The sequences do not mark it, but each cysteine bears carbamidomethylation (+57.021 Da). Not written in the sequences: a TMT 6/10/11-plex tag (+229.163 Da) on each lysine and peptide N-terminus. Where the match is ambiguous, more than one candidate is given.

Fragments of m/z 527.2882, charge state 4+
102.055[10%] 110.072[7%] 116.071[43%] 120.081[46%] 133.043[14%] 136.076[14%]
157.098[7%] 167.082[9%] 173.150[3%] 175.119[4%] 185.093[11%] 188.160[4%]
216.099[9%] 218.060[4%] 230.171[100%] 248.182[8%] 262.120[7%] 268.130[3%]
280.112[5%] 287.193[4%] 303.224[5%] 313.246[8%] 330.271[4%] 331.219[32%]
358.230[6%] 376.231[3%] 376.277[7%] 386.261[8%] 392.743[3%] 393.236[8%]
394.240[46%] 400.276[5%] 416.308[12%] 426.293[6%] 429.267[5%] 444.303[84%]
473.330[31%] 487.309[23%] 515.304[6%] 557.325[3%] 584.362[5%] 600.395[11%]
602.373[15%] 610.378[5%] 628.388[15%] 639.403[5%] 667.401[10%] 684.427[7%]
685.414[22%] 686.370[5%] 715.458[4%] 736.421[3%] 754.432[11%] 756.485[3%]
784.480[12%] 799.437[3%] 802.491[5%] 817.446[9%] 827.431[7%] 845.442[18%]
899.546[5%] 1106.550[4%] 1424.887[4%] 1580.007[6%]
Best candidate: TLPSGCFNTPSIEKP
Probability: 99%
Modified residues: only the fixed ones; Formula: C88[13C]8H154N20[15N]2O28S; Precursor error: +0.2 ppm; Matched intensity: 76%; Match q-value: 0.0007; Neutral mass: 2105.124 Da
Matched peaks: 102.06 (Imm-E), 116.07 (y1), 120.08 (Imm-F), 133.04 (Imm-C(cam)), 157.10 (int. PS-CO), 167.08 (int. PS-H2O), 185.09 (int. PS), 216.10 (int. NT), 218.06 (int. GC), 230.17 (whole tag), 262.12 (int. FN), 303.22 (a1), 331.22 (b1), 358.23 (y4++), 392.74 (y5-H2O++), 393.24 (y5-NH3++), 416.31 (a2), 426.29 (b2-H2O), 444.30 (b2), 473.33 (y2), 487.31 (int. EK), 584.36 (y3-H2O), 600.40 (a4), 602.37 (y3), 610.38 (b4-H2O), 628.39 (b4), 667.40 (b5-H2O), 685.41 (b5), 715.46 (y4), 784.48 (y5-H2O), 802.49 (y5), 817.45 (a6), 827.43 (b6-H2O), 845.44 (b6), 899.55 (y6), 1106.55 (b8)

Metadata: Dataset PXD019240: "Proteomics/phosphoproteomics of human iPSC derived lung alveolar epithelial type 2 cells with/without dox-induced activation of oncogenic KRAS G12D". The material is from Homo sapiens. Proteins were cut into peptides with trypsin. Measurements were performed with Q Exactive HF-X as the instrument. Charge deconvolution was applied to those fragments whose charge was readable.